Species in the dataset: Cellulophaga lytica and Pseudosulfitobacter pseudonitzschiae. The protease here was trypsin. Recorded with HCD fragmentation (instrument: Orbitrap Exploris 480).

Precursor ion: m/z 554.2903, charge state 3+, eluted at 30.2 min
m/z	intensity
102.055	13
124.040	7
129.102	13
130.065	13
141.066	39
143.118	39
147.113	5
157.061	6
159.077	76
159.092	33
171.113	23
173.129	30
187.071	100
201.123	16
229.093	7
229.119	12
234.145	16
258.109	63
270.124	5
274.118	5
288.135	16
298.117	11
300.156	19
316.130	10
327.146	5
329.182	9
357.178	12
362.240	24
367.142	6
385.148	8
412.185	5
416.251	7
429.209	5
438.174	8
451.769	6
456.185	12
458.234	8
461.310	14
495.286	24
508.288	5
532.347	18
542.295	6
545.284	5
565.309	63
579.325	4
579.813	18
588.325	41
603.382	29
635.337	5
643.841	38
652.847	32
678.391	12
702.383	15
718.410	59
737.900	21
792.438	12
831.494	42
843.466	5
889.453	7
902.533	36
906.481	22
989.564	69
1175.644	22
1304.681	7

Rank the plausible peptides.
{"GEAVEWSALDAAVKSK": 0.99}

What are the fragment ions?
147.11 -> y1 +K, 234.15 -> y2 +S, 362.24 -> y3 +K, 461.31 -> y4 +V, 532.35 -> y5 +A, 603.38 -> y6 +A, 718.41 -> y7 +D, 831.49 -> y8 +L, 416.25 -> y8^2, 902.53 -> y9 +A, 451.77 -> y9^2, 989.56 -> y10 +S, 495.29 -> y10^2, 1175.64 -> y11 +W, 588.33 -> y11^2, 1304.68 -> y12 +E, 652.85 -> y12^2, 702.38 -> y13^2 +V, 737.90 -> y14^2 +A, 187.07 -> b2 +GE, 258.11 -> b3 +A, 357.18 -> b4 +V, 129.10 -> y1-H2O, 579.33 -> y11-H2O^2, 579.81 -> y11-NH3^2, 643.84 -> y12-H2O^2, 159.08 -> a2, 329.18 -> a4, 143.12 -> int AV-CO, 171.11 -> int AV, 229.12 -> int VE, 274.12 -> int WS, 288.14 -> int EW-CO, 298.12 -> int EW-H2O, 300.16 -> int EAV, 316.13 -> int EW, 102.06 -> E immonium, 159.09 -> W immonium
Further peaks fit a co-eluting peptide: SLNNIGSVFR [z=2] - 201.12 -> b2, 429.21 -> b4, 508.29 -> y4, 542.30 -> b5, 565.31 -> y5, 678.39 -> y6, 792.44 -> y7, 906.48 -> y8